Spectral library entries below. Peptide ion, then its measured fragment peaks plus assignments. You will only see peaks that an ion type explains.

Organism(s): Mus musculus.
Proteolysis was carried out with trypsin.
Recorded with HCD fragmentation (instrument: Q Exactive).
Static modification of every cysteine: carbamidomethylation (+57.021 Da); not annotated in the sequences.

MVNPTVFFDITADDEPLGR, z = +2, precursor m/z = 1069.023
	203.122 316 = a2
	231.116 245 = b2
	280.166 246 = int. PTV-18
	295.145 173 = int. FF
	298.178 228 = int. PTV
	345.162 267 = b3
	394.211 239 = int. VFF
	442.279 213 = y4
	525.252 151 = b5-18
	571.321 322 = y5
	686.352 229 = y6
	973.476 217 = y9
	1086.545 216 = y10
	1087.543 259 = y10 M+1
	1201.567 370 = y11
	1348.645 387 = y12
	1495.708 1000 = y13
Reliability: firm, 99%

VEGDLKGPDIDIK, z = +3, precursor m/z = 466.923
	130.087 363 = y1-17
	147.113 687 = y1
	155.082 97 = int. GP
	201.124 1000 = a2
	229.119 344 = b2
	242.187 179 = y2-18
	260.197 888 = y2
	284.089 130 = int. EGD-18
	286.140 63 = b3
	302.099 192 = int. EGD
	375.226 118 = y3
	441.201 85 = int. PDID
	443.257 74 = y8^2+
	499.797 60 = y9^2+
	585.827 88 = y11^2+
	650.344 76 = y12^2+
	700.391 146 = y6
	739.402 171 = y7-18
	757.411 838 = y7
	885.507 173 = y8
	911.451 142 = b9
Reliability: good, 85%
Could also be: VEGDIKGPEVDIK - speculative, 15%